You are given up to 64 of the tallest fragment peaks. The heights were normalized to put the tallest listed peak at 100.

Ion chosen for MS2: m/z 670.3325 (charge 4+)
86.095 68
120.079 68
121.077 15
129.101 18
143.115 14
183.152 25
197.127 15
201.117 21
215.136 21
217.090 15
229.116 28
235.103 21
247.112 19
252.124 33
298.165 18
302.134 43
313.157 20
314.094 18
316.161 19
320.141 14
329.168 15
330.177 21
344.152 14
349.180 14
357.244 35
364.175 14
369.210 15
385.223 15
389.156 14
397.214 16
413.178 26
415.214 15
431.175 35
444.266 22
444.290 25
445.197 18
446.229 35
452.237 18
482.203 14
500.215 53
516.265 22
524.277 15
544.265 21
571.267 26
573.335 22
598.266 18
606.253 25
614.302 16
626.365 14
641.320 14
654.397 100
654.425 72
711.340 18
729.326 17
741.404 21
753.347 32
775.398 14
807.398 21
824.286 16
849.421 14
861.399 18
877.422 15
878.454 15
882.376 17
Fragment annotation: 357.244 -> y3, 444.290 -> y4, 654.425 -> y6, 302.134 -> b3, 431.175 -> b4, 544.265 -> b5, 641.320 -> b6, 413.178 -> b4-18, 86.095 -> Imm-L/I, 120.079 -> Imm-F
Match: SDVEIPATVTAFSFEDDTVPLSPLK, probable, 90%
Mods: none
Chemical formula: C121H188N26O42
Protein: Gamma-adducin (ADD3, Q9UEY8)
Protein positions: 402-426
Precursor neutral mass: 2677.301 Da
Order not fixed by the main ion series: S1-V3, A7-V19, P20-L21, P23-K25

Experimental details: Species: Homo sapiens. Recorded for this sample: strain: 201B7 induced pluripotent stem cell line (passage 32); material: cell lysate tryptic digest. For digestion, trypsin was used. Tandem mass spectra were obtained on TripleTOF 5600.